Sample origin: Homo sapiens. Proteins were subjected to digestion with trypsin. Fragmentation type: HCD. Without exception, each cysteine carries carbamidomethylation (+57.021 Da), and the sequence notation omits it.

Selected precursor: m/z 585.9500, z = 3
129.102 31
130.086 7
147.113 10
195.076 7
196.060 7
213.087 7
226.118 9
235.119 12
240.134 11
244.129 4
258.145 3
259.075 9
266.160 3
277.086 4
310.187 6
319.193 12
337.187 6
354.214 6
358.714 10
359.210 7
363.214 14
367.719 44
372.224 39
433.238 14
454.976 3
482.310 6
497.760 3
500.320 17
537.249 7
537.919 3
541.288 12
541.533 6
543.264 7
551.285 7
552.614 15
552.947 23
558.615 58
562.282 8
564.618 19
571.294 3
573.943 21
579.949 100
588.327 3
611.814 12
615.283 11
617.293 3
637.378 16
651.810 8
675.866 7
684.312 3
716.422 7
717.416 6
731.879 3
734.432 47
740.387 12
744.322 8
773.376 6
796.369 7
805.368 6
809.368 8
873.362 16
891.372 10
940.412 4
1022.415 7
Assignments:
- 129.10: y1-H2O
- 130.09: y1-NH3
- 147.11: y1
- 213.09: b2-CH4SO
- 226.12: int(PQ)
- 235.12: int(PH)
- 258.15: y2-NH3
- 259.08: b2-H2O
- 266.16: int(HK)
- 277.09: b2
- 319.19: y5^2
- 354.21: y3-H2O
- 363.21: int(PHK)
- 367.72: y6^2
- 372.22: y3
- 433.24: y7^2
- 482.31: y4-H2O
- 497.76: y8^2
- 500.32: y4
- 562.28: y9^2
- 564.62: prec-CH4SO^3
- 579.95: prec-H2O^3
- 588.33: int(PHKPQ)
- 611.81: y10^2
- 615.28: b5-H2O
- 637.38: y5
- 675.87: y11^2
- 731.88: y12-NH3^2
- 734.43: y6
- 740.39: y12^2
- 744.32: b6-H2O
- 796.37: b13-H2O^2
- 805.37: b13^2
- 873.36: b7-H2O
- 891.37: b7
- 1022.42: b8
Best match: EM[Oxidation]EKVEEMPHKPQK (99%)
Formula: C74H122N20O25S2 | Calculated monoisotopic mass: 1754.8331 Da | Mass error: -2.8 ppm | Backbone bonds with an ion: 11 of 13 | From protein: Origin recognition complex subunit 6 (ORC6, Q9Y5N6) | Neutral mass: 1754.828 Da